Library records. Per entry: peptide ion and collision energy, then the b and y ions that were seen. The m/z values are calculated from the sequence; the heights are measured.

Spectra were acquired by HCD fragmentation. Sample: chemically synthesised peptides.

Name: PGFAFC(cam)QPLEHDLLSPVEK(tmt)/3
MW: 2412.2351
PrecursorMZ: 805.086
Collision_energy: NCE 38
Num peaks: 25
155.08 48 b2
302.15 46 b3
351.22 11 y4++
373.19 29 b4
376.28 50 y1
394.74 2 y5++
505.32 47 y2
520.26 13 b5
604.39 19 y3
633.87 2 y9++
642.80 4 b11++
680.29 5 b6
700.31 32 b12++
701.44 100 y4
756.85 4 b13++
788.47 68 y5
803.46 9 y12++
808.34 10 b7
901.56 20 y6
1014.64 9 y7
1018.48 2 b9
1129.67 10 y8
1147.52 5 b10
1266.73 5 y9
1399.61 2 b12

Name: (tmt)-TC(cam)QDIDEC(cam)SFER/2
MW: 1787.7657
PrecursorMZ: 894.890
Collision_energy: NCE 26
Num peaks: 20
175.12 48 y1
331.22 20 b1
451.23 5 y3
538.26 7 y4
619.31 7 b3
698.29 21 y5
734.33 68 b4
827.34 100 y6
847.42 14 b5
942.36 11 y7
962.45 96 b6
1055.45 51 y8
1091.49 27 b7
1170.47 6 y9
1251.52 12 b8
1298.53 8 y10
1338.55 7 b9
1458.56 17 y11
1485.62 8 b10
1614.66 22 b11

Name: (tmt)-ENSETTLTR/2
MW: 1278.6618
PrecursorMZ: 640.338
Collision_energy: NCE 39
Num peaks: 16
175.12 100 y1
276.17 14 y2
359.21 40 b1
389.25 9 y3
473.26 22 b2
490.30 9 y4
560.29 23 b3
591.35 40 y5
689.33 52 b4
720.39 6 y6
790.38 34 b5
807.42 16 y7
891.43 57 b6
921.46 38 y8
1004.51 18 b7
1105.56 20 b8

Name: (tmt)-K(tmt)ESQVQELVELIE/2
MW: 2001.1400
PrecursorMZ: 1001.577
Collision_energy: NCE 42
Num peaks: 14
148.06 2 y1
261.14 4 y2
579.85 59 b6++
587.43 4 b1
644.37 100 b7++
700.91 26 b8++
716.47 3 b2
750.45 4 b9++
803.50 2 b3
814.97 2 b10++
931.56 6 b4
1030.63 5 b5
1158.69 3 b6
1287.73 3 b7

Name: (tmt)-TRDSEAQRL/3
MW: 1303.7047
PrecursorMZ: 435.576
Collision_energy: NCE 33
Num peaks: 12
132.10 8 y1
244.16 21 b2++
288.20 12 y2
301.68 75 b3++
345.19 21 b4++
409.70 54 y7++
445.23 58 b6++
487.30 100 y4
509.26 62 b7++
616.34 33 y5
703.37 29 y6
818.40 21 y7

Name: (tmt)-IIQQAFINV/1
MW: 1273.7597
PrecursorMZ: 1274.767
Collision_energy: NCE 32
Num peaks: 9
232.13 4 y2
343.25 60 b1
456.34 52 b2
584.40 61 b3
712.46 82 b4
783.49 100 b5
930.56 94 b6
1043.65 45 b7
1157.69 18 b8